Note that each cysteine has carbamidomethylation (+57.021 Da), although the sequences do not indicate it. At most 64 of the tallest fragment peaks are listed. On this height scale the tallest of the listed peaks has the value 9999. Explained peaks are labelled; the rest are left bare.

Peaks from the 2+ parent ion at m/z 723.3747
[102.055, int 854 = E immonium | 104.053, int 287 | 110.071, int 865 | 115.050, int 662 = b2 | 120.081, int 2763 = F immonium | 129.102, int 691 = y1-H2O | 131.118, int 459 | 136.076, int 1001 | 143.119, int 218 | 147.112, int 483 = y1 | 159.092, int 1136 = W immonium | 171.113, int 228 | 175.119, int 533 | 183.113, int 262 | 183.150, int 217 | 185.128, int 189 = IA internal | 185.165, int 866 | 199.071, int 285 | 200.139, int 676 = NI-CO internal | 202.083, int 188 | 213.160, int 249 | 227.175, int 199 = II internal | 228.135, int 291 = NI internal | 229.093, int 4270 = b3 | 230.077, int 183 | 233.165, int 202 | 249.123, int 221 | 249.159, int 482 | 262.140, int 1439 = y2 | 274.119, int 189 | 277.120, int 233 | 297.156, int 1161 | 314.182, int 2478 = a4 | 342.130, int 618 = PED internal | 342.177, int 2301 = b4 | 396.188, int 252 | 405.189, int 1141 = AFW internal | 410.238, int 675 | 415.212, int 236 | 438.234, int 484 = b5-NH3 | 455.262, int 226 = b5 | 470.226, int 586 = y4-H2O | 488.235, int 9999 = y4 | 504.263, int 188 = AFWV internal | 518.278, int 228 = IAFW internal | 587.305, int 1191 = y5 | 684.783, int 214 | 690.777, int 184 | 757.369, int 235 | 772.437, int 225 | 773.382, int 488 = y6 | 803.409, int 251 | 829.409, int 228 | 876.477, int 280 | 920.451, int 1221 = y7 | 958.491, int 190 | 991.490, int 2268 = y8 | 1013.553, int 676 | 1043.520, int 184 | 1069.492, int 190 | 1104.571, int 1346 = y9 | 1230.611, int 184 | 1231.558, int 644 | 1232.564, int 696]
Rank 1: GGNIIAFWVPEDK
Estimated confidence: very strong
Alternative assignments: nothing close
Modifications: none | Precursor error: -0.2 ppm | Matched intensity: 73% | Backbone bonds with an ion: 10 of 12 | Protein: Eukaryotic translation initiation factor 3 subunit B (EIF3B, P55884) | Protein positions: 475-487 | Protein's organism: Homo sapiens | Stretches of unproven order: P10-E11

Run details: Sample from Homo sapiens. The sample: run type: fraction series; strain: Hep3B; material: cells; health: hepatocellular carcinoma; method: Q Exactive, data-dependent LC-MS/MS; fraction: fraction 13. The fragmentation method was HCD.